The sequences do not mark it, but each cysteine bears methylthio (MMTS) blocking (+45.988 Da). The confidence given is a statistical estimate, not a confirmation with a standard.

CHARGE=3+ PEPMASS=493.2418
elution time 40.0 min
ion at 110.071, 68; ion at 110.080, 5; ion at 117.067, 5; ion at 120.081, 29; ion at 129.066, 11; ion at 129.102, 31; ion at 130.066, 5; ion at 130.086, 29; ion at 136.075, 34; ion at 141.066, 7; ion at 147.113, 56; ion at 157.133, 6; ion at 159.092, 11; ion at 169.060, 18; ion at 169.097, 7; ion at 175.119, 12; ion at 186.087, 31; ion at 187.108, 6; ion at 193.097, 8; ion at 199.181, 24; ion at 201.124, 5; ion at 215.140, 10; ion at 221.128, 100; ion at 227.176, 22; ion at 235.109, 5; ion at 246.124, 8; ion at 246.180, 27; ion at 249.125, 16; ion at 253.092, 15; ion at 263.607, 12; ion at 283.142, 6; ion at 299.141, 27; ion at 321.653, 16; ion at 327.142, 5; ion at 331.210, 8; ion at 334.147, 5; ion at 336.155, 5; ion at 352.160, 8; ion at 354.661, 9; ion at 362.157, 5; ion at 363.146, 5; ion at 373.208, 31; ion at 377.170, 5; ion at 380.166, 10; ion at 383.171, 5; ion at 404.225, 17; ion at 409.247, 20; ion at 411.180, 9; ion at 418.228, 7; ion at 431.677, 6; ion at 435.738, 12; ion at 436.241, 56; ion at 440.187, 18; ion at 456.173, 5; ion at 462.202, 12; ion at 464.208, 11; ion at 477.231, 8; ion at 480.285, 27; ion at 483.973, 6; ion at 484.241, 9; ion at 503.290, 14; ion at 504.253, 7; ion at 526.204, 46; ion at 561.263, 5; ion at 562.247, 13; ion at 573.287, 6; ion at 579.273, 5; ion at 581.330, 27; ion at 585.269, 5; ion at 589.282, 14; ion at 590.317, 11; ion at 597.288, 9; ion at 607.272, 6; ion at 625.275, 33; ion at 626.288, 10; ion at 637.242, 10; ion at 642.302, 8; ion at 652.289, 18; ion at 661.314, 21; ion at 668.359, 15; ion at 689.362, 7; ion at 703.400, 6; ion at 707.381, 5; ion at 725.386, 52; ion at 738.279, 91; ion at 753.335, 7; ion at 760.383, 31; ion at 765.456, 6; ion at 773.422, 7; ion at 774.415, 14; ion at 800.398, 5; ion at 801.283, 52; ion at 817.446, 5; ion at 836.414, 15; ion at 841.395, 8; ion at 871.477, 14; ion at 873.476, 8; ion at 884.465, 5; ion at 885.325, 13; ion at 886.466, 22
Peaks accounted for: 147.113: y1 | 246.180: y2 | 409.247: y3 | 480.285: y4 | 581.330: y5 | 668.359: y6 | 725.386: y7 | 411.180: b3 | 526.204: b4 | 263.607: b4²⁺ | 625.275: b5 | 753.335: b6 | 377.170: b6²⁺ | 129.102: y1-H2O | 130.086: y1-NH3 | 707.381: y7-H2O | 836.414: y8-NH3 | 607.272: b5-H2O | 440.187: b8-H2O²⁺ | 246.124: a2 | 336.155: internal TAY | 352.160: internal HDV | 110.071: H immonium | 136.075: Y immonium | 159.092: W immonium
Best hit: SWHDVQGSTAYVK, high, 99%
Modifications: none
Error: +2.6 ppm
Intensity explained: 35%
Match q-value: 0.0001
Species: Rattus norvegicus
Order not fixed by the main ion series: S1-H3

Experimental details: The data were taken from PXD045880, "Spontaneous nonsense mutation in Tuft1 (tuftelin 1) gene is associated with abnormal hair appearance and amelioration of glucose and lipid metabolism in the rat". Species of origin: Rattus norvegicus. Sample conditions: strain: BXH6 recombinant inbred; material: liver; genotype: Tuft1 nonsense mutant. Digestion of the proteins employed trypsin. Setup: Orbitrap Exploris 480, HCD.